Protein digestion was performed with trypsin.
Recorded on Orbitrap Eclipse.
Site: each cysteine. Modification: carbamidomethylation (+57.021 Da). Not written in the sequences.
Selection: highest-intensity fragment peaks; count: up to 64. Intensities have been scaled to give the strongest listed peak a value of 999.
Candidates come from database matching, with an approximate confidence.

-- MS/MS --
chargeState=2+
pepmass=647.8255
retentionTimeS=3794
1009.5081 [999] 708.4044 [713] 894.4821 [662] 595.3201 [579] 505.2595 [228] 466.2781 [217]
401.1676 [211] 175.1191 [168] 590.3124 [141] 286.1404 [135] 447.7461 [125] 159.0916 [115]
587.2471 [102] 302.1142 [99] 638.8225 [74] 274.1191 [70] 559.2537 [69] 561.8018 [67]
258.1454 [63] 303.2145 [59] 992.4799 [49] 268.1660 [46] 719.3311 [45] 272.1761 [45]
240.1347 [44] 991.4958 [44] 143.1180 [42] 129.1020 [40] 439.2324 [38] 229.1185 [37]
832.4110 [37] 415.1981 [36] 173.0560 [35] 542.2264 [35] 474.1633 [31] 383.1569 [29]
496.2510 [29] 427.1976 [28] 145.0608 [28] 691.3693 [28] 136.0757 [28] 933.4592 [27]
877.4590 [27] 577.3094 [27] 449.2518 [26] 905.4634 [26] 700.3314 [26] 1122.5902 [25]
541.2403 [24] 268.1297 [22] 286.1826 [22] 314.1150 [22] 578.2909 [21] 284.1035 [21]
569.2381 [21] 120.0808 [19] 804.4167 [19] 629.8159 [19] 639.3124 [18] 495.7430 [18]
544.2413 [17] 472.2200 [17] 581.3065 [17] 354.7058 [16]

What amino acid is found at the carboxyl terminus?
Arginine, R.

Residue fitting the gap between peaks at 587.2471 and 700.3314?
A gap of 113.0843 fits leucine or isoleucine (L/I), residue mass 113.0841.

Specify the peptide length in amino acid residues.
10 residues.

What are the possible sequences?
DGIDWIEYKR (prob. 99%)

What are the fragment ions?
1009.5081 = y7, 708.4044 = y5, 894.4821 = y6, 595.3201 = y4, 505.2595 = y7 2+, 466.2781 = y3, 401.1676 = b4, 175.1191 = y1, 590.3124 = y9 2+, 286.1404 = b3, 447.7461 = y6 2+, 159.0916 = immonium W, 587.2471 = b5, 302.1142 = int. DW, 638.8225 = p-H2O 2+, 274.1191 = int. DW-CO, 559.2537 = a5, 561.8018 = y8 2+, 258.1454 = a3, 303.2145 = y2, 992.4799 = y7-NH3, 991.4958 = y7-H2O, 439.2324 = y6-NH3 2+, 229.1185 = int. ID, 415.1981 = int. IDW, 173.0560 = b2, 383.1569 = b4-H2O, 496.2510 = y7-H2O 2+, 145.0608 = a2, 136.0757 = immonium Y, 877.4590 = y6-NH3, 577.3094 = y4-H2O, 449.2518 = y3-NH3, 700.3314 = b6, 1122.5902 = y8, 268.1297 = b3-H2O, 578.2909 = y4-NH3, 569.2381 = b5-H2O, 639.3124 = p-NH3 2+, 544.2413 = int. DWIE, 472.2200 = int. GIDW, 581.3065 = y9-H2O 2+, 354.7058 = y5 2+

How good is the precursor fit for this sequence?
From the calculated m/z, 647.8250, an error of +0.8 ppm follows.

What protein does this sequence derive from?
Ferredoxin--NADP reductase, leaf isozyme, chloroplastic (PETH, P10933, Pisum sativum), residues 338 to 347 (other genes whose proteins hold it: 2).

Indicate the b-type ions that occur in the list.
b2, b3, b4, b5 and b6.